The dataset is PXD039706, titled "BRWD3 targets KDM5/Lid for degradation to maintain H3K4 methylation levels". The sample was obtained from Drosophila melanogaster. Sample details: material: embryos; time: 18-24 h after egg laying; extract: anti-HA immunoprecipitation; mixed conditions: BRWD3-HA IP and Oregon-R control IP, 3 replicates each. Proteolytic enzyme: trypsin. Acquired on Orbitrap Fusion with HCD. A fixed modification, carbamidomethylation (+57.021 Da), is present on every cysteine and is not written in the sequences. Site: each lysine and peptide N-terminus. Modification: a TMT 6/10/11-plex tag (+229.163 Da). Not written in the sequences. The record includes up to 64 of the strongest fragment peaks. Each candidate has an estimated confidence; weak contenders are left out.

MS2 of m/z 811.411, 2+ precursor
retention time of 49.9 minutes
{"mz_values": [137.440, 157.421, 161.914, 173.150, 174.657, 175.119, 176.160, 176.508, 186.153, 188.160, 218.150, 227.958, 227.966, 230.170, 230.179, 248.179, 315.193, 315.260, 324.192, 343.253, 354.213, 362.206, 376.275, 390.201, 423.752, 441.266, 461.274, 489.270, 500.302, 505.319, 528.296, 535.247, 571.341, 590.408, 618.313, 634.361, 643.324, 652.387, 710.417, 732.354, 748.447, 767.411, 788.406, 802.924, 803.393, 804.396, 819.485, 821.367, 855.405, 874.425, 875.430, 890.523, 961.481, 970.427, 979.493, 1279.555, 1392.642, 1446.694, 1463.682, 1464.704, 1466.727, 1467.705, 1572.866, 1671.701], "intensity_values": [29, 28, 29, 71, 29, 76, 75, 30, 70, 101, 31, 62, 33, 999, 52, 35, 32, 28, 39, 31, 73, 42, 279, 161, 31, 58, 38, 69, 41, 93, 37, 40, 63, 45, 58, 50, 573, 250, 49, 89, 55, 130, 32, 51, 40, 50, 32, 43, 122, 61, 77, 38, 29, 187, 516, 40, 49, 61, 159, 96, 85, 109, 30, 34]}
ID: PGGSDPDDFEK
Confidence in the match: very high, 99%
Competing matches: none
Elemental formula: C65[13C]8H110N14[15N]2O25; Theoretical neutral mass: 1620.8037 Da; Backbone bonds with an ion: 7 of 10; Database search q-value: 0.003; Neutral mass: 1620.807 Da; Stretches of unproven order: P1-G3, P6-D7
Fragment assignments: 376.275 -> y(1) | 505.319 -> y(2) | 652.387 -> y(3) | 767.411 -> y(4) | 979.493 -> y(6) | 441.266 -> b(3) | 528.296 -> b(4) | 643.324 -> b(5) | 855.405 -> b(7) | 970.427 -> b(8) | 961.481 -> y(6)-18 | 500.302 -> a(4) | 230.170 -> whole tag